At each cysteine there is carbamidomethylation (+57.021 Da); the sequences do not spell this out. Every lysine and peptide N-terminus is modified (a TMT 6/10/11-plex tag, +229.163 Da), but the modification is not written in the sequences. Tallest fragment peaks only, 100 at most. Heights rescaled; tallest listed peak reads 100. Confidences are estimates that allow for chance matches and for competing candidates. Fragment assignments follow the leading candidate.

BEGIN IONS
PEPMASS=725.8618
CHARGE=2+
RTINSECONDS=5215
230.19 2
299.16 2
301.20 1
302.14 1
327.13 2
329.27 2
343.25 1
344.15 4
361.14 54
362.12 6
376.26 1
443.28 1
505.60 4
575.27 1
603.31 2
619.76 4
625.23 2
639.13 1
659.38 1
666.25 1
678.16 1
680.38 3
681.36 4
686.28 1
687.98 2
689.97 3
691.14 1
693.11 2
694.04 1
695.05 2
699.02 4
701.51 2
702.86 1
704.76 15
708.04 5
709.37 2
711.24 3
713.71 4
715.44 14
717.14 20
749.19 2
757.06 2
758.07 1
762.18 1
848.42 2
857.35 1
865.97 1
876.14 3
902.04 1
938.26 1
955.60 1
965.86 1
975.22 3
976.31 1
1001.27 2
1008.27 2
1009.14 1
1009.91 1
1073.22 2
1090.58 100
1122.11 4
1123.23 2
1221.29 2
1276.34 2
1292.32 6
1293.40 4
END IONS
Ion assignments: 329.27 = b1, 344.15 = y2-NH3, 361.14 = y2, 362.12 = y2 isotope, 603.31 = b3, 876.14 = b5, 975.22 = b6, 976.31 = b6 isotope, 1090.58 = b7, 1276.34 = b8
Sequence: VNCICVDWR - 99%
Monoisotopic mass: 1449.7060 Da
Mass error: +2.1 ppm
Bonds covered: 6 of 8
Protein: Pancreatic lipase-related protein 2 (PNLIPRP2, P54317)
Residues: 118-126
Organism: Homo sapiens
Precursor neutral mass: 1449.709 Da
Order not fixed by the main ion series: N2-C3, I4-C5

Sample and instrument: Origin (species): Homo sapiens. Recorded for this sample: run type: fraction series; material: hiPSC-derived pancreatic endocrine cells and adult pancreatic islets (mixed in TMT pool); extract: basic pH reversed-phase peptide fraction. The proteins underwent trypsin digestion. MS/MS on Orbitrap Fusion, fragmentation by CID. The fragment scans are low resolution (about ±0.5 m/z).